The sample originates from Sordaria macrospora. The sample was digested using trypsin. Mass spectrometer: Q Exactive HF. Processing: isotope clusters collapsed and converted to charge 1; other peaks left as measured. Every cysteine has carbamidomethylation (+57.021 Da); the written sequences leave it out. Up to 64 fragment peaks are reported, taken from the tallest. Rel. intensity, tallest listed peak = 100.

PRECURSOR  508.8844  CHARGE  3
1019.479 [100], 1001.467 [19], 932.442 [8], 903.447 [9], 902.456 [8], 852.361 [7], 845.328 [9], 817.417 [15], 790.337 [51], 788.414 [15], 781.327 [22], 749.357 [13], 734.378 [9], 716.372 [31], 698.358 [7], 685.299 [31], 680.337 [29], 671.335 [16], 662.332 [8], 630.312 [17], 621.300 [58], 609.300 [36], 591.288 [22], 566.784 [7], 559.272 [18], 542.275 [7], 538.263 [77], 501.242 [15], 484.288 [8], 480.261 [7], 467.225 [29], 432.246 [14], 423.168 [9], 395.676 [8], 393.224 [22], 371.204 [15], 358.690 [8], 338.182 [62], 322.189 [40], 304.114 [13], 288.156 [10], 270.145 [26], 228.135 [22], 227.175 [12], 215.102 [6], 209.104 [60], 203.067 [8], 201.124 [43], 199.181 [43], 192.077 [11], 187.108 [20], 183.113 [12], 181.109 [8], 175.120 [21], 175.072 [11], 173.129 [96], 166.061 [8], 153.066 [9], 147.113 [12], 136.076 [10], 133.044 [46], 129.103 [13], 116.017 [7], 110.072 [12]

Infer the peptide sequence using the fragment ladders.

The precursor has m/z 508.8844 and charge 3+, which gives a neutral mass of 1523.631 Da.

Take water plus a proton (19.018) as the start and read the y series from the C-terminus:
y1 175.120: +156.102 = R
y2 338.182: +163.062 = Y
y3 467.225: +129.043 = E
y4 538.263: +71.038 = A
y5 685.299: +147.036 = M(+15.99)
y6 845.328: +160.029 = C(+57.02)
Remainder from the last y ion to MH+: 679.31 = a gap of unknown composition

Take a proton (1.007) as the start and read the b series from the N-terminus:
b2 209.104: +208.097 = possibly A + H
b3 322.189: +113.085 = L/I
b4 393.224: +71.035 = A
b5 480.261: +87.037 = S
b6 609.300: +129.039 = E
b7 680.337: +71.037 = A

The steps fix {208.097}LASEACM[+15.9949]AEYR, where a mass stands for residues that they leave open. L stands for leucine or isoleucine, which have the same mass.

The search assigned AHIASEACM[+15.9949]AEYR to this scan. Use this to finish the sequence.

Gap 208.097 -> AH (208.096)
Its calculated mass is 1523.650 Da, and the precursor gives 1523.631.

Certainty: strong
Peak annotations: imm. H = 110.072; imm. C(cam) = 133.044; imm. Y = 136.076; y1 = 175.120; a2 = 181.109; b2 = 209.104; b3 = 322.189; y2 = 338.182; b4 = 393.224; y6^2 = 423.168; y3 = 467.225; b5 = 480.261; y4 = 538.263; b6-H2O = 591.288; b6 = 609.300; y5-CH4SO = 621.300; b7-H2O = 662.332; b7 = 680.337; y5 = 685.299; y6-CH4SO = 781.327; y6 = 845.328